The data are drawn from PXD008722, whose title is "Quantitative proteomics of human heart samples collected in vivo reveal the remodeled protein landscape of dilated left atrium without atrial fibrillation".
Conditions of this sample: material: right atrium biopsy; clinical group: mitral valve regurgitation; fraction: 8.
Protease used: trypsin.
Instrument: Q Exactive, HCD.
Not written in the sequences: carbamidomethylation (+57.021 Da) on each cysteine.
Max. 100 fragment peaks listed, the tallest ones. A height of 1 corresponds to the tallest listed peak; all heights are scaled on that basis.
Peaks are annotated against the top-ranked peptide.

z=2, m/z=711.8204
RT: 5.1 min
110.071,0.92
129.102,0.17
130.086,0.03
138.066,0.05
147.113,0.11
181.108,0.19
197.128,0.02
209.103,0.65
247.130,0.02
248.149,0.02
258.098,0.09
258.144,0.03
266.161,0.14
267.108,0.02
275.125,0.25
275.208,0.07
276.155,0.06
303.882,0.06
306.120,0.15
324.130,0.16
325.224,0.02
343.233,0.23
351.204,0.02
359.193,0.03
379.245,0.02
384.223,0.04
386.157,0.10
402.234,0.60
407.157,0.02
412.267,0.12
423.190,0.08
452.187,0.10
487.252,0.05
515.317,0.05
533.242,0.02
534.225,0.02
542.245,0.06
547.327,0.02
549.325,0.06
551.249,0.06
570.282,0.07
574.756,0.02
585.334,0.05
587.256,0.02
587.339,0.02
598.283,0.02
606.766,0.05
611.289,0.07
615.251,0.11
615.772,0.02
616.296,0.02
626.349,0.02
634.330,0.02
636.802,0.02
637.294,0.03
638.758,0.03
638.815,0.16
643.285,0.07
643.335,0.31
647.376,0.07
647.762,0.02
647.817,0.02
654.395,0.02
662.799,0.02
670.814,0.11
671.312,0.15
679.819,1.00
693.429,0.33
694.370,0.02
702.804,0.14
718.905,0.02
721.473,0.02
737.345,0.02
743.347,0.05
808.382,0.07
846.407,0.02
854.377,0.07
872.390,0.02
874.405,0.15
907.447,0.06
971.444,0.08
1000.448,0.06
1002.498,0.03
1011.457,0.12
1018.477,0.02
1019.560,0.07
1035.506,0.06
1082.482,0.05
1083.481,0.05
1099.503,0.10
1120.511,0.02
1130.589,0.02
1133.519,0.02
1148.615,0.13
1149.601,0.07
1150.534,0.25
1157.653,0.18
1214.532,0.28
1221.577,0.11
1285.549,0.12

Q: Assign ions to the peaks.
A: y1 +K (147.113); y2 +E (276.155); y3 +M[Oxidation] (423.190); y4 +Q (551.249); y6 +KE (808.382); y7 +Y (971.444); y8 +Q (1099.503); y9 +D (1214.532); y10++ +A (643.285); b2 +HA (209.103); b3 +D (324.130); b4 +Q (452.187); b5 +Y (615.251); b6 +K (743.347); b7 +E (872.390); b8 +Q (1000.448); b10++ +M[Oxidation]E (638.758); y1-H2O (129.102); y1-NH3 (130.086); y2-H2O (258.144); y3-CH4SO (359.193); y4-CH4SO (487.252); y4-H2O (533.242); y4-NH3 (534.225); y5-CH4SO (616.296); y7-CH4SO (907.447); y8-CH4SO (1035.506); y8-NH3 (1082.482); y9-CH4SO (1150.534); y10-CH4SO (1221.577); y10-CH4SO++ (611.289); b3-H2O (306.120); b7-H2O (854.377); b9-CH4SO (1083.481); a2 (181.108); a5 (587.256); p-CH4SO++ (679.819); p-H2O++ (702.804); internal DQY (407.157); immonium H (110.071)

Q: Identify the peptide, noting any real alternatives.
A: HADQYKEQM[Oxidation]EK (firm)